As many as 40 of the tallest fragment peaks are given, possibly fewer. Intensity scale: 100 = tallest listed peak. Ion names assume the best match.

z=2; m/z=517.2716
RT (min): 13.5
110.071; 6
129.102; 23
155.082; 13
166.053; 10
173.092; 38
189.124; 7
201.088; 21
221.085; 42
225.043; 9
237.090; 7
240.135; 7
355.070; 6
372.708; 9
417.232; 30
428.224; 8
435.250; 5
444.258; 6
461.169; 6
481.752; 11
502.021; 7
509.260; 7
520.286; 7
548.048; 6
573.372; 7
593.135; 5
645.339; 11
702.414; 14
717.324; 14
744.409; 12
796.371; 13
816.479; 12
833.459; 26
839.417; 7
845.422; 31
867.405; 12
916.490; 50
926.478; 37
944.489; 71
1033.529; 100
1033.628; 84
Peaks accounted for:
189.124: y2
573.372: y5
702.414: y6
833.459: y7
417.232: y7++
481.752: y8++
201.088: b2
461.169: b4
717.324: b6
845.422: b7
944.489: b8
926.478: b8-H2O
173.092: a2
916.490: a8
1033.529: precursor
ID: AEMEKQKVA
Match probability: 99%
Modifications: none; Molecular formula: C43H76N12O15S; Calculated monoisotopic mass: 1032.5274 Da; Intensity explained: 58%; Backbone bonds with an ion: 7 of 8; From protein: Tyrosine-protein phosphatase non-receptor type 23 (PTPN23, Q9H3S7); Position in protein: 1292-1300; Organism: Homo sapiens; Order taken from the database: K5-Q6

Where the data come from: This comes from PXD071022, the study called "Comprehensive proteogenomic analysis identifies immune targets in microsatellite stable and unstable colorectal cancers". The sample material stems from Homo sapiens. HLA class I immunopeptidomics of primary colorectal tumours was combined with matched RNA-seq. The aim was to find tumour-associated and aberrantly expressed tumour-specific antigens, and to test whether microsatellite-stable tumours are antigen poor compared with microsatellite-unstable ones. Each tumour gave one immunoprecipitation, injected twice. Experimental condition: material: primary tumor tissue (large intestine); clinical group: colorectal adenocarcinoma; extract: HLA class I peptides (W6/32 immunoprecipitation). Enzyme: none (no digestion step). Run on Orbitrap Ascend.